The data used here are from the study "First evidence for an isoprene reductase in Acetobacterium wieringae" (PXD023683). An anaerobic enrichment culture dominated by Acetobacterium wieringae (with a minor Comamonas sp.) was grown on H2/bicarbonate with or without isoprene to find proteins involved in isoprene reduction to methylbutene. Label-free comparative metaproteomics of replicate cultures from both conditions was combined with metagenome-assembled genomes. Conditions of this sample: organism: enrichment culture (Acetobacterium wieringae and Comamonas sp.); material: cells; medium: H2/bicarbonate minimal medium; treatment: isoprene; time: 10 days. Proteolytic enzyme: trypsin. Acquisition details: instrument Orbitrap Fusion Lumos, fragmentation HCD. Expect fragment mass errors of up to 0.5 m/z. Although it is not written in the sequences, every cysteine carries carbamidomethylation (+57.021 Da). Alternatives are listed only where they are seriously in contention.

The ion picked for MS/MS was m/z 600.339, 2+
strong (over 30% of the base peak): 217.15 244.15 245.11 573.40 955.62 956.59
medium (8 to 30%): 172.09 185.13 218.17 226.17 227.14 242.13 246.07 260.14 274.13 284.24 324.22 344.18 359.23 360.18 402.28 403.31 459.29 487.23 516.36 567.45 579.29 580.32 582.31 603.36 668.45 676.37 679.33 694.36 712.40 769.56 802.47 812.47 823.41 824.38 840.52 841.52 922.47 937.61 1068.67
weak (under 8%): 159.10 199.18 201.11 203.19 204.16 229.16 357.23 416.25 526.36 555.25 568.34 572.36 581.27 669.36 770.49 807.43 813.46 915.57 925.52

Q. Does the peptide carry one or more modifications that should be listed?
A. No, there is none to report.

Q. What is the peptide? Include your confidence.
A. MLDATTPLLPK (near certain, 99%)

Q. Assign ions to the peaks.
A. a2 at 217.15; y2-H2O at 226.17; b2-H2O or y2-NH3 at 227.14; y2 at 244.15; y5^2 at 284.24; y3 at 357.23; b3 at 360.18; y5 at 567.45; y5 M+1 at 568.34; y6 at 668.45; y6 M+1 at 669.36; b7-H2O at 712.40; y7 at 769.56; y7 M+1 at 770.49; y8 at 840.52; y8 M+1 at 841.52; y9-H2O at 937.61; y9 at 955.62; y10 at 1068.67

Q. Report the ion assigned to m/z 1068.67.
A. The ion y10 accounts for m/z 1068.67: the last 10 residues (LDATTPLLPK), charge 1+.

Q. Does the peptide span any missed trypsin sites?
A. No.

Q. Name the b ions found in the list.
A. b3.